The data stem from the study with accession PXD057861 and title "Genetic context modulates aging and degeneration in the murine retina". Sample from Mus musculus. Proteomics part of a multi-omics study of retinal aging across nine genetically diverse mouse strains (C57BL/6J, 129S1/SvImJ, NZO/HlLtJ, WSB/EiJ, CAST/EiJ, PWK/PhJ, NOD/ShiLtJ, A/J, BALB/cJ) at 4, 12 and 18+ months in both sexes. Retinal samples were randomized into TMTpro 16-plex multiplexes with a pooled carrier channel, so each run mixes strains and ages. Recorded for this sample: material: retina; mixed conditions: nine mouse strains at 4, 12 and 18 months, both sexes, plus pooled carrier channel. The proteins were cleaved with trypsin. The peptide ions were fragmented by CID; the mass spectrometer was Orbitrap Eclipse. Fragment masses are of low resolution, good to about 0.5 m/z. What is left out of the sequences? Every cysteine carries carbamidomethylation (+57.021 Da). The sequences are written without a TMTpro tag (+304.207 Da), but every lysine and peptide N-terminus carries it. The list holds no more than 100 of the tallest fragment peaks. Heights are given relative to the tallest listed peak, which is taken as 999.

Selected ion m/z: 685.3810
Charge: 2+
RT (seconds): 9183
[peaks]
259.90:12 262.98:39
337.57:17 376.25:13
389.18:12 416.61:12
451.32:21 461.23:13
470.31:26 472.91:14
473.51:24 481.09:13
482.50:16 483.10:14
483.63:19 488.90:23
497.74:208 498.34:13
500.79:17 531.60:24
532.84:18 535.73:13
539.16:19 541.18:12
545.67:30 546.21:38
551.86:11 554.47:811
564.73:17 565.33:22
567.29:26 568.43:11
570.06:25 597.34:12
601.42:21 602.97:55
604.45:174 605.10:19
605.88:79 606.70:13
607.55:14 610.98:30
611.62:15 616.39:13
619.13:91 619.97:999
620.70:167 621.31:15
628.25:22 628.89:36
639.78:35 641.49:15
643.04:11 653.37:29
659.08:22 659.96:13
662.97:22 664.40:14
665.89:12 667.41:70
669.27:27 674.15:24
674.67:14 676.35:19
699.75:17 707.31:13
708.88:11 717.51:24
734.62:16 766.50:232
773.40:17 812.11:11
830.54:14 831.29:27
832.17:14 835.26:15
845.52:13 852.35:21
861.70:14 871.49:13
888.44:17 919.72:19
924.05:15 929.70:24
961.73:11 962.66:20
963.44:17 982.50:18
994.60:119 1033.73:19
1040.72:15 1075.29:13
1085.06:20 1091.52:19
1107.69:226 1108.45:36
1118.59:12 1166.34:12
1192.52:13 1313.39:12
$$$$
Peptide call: SFNLPMLML [0.60]
Identified fragments: y5 = 604.45 | b3 = 653.37 | y6 = 717.51 | b4 = 766.50 | b6 = 994.60 | b7 = 1107.69